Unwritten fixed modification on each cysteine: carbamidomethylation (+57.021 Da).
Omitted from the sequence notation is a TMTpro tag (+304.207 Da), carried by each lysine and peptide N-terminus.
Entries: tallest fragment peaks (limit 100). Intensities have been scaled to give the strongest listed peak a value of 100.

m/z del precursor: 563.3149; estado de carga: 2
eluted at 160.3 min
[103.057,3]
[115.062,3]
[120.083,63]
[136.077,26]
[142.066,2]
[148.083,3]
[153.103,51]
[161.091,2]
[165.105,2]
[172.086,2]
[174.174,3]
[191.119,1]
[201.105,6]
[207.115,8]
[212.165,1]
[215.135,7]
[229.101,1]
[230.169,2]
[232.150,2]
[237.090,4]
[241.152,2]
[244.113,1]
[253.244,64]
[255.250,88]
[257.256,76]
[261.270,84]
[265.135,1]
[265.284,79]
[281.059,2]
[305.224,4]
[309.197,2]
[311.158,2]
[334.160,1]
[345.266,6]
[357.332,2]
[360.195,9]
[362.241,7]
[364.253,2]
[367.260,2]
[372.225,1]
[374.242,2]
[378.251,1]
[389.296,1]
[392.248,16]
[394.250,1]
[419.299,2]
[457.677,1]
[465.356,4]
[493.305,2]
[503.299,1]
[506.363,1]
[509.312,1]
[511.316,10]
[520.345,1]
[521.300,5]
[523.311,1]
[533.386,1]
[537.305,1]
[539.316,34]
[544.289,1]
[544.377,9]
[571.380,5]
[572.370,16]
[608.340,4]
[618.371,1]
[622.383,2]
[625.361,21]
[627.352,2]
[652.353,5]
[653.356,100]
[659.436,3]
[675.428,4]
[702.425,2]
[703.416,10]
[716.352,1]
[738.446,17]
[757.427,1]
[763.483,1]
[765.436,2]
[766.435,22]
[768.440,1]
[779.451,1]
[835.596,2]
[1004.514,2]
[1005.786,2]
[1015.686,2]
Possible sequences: {"SFNLPML": 0.75, "none of these": 0.25}
Neutral mass: 1124.615 Da
Peak assignments: 120.083 Imm-F, 360.195 y3+, 364.253 a1+, 392.248 b1+, 511.316 a2+, 521.300 b2-H2O+, 539.316 b2+, 625.361 a3+, 653.356 b3+, 738.446 a4+, 766.435 b4+

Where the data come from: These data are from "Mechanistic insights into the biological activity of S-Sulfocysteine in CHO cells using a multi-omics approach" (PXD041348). The sample originates from Cricetulus griseus. Conditions of this sample: run type: fraction series; strain: CHO-K1 GS; material: cells; extract: tryptic peptides, high pH reversed-phase fraction; fraction: fraction 4. Cleavage enzyme: trypsin. Spectra from timsTOF Pro.